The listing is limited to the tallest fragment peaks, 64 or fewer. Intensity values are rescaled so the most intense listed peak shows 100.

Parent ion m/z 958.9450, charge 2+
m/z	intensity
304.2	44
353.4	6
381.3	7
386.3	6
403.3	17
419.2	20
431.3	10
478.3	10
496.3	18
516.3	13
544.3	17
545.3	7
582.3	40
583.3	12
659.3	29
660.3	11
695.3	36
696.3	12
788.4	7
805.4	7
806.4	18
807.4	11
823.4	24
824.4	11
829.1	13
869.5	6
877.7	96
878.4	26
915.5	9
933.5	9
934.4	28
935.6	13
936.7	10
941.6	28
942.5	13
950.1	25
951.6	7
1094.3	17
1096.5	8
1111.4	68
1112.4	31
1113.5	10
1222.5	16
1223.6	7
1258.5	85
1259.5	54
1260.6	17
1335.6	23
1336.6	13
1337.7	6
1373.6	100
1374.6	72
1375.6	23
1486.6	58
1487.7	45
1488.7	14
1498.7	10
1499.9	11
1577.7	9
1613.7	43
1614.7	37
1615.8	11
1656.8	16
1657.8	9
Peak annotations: 304.2 = y2+, 419.2 = y3+, 582.3 = y4+, 695.3 = y5+, 823.4 = y6+, 951.6 = y7+, 1111.4 = y8+, 1258.5 = y9+, 1373.6 = y10+, 1486.6 = y11+, 1656.8 = y13+, 829.1 = y13++, 877.7 = y14++, 431.3 = b4+, 544.3 = b5+, 659.3 = b6+, 806.4 = b7+, 1222.5 = b10+, 1335.6 = b11+, 1498.7 = b12+, 1613.7 = b13+, 805.4 = y6-H2O+, 933.5 = y7-H2O+, 934.4 = y7-NH3+, 788.4 = b7-H2O+, 403.3 = a4+, 516.3 = a5+, 950.1 = parent-H2O++, 545.3 = b5+ isotope, 583.3 = y4+ isotope, 660.3 = b6+ isotope, 696.3 = y5+ isotope, 807.4 = b7+ isotope, 824.4 = y6+ isotope, 935.6 = y7-NH3+ isotope, 1112.4 = y8+ isotope, 1223.6 = b10+ isotope, 1259.5 = y9+ isotope, 1336.6 = b11+ isotope, 1374.6 = y10+ isotope, 1487.7 = y11+ isotope, 1614.7 = b13+ isotope, 1657.8 = y13+ isotope
Candidates:
1. YPGLLDFC(+57.02)QQLYDER | secure, 99%
Calculated monoisotopic mass: 1915.8774 Da | Error: -1.0 ppm | Measured neutral mass: 1915.875 Da | Order not shown by the fragments: G3-L4, E14-R15

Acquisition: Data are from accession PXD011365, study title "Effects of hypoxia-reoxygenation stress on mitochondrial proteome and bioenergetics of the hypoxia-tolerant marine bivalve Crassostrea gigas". The sample was sourced from Magallana gigas. Sample conditions: material: gill mitochondria; extract: phosphoprotein-enriched mitochondrial proteins. Digestion: trypsin. Which fragmentation method? CID. Fragments were measured at unit resolution, so match them within 0.5 m/z.